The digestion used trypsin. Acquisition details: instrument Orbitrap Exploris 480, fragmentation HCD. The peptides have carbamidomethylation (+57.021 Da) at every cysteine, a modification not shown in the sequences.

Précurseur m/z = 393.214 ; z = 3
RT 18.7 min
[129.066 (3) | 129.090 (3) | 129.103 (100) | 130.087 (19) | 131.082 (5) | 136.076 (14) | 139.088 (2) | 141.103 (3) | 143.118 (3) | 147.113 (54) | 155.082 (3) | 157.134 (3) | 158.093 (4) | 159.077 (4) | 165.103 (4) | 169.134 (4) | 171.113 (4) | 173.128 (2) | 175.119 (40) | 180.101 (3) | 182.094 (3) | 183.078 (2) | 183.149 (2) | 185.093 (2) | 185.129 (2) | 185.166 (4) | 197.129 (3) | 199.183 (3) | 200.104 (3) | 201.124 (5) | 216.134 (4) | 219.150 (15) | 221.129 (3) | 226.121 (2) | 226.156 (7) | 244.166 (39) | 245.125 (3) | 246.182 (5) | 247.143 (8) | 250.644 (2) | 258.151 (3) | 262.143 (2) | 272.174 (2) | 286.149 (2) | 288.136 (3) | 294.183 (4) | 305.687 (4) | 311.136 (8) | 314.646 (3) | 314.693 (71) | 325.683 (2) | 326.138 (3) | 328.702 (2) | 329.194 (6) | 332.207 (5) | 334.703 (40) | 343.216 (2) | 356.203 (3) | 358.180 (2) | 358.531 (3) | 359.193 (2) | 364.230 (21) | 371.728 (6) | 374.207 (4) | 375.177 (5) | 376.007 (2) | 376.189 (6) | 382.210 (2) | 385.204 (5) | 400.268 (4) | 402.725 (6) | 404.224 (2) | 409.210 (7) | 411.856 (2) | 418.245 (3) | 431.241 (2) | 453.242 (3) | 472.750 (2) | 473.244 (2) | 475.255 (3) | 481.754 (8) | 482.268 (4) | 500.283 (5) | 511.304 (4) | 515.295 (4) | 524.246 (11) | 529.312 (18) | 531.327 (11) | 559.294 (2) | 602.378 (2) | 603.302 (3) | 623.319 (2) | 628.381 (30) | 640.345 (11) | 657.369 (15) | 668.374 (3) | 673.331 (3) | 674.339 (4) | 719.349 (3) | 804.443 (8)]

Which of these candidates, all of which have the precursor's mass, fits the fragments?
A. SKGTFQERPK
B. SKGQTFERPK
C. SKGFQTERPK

SKGTFQERPK (A). Counting the matched b and y ions gives 12 for A, 7 for B and 7 for C.

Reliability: fairly confident, 90%
Ion assignments:
147.113 → y1
244.166 → y2
400.268 → y3
529.312 → y4
657.369 → y5
329.194 → y5^2
804.443 → y6
402.725 → y6^2
453.242 → y7^2
481.754 → y8^2
216.134 → b2
374.207 → b4
129.103 → y1-18
130.087 → y1-17
226.156 → y2-18
511.304 → y4-18
640.345 → y5-17
472.750 → y8-18^2
473.244 → y8-17^2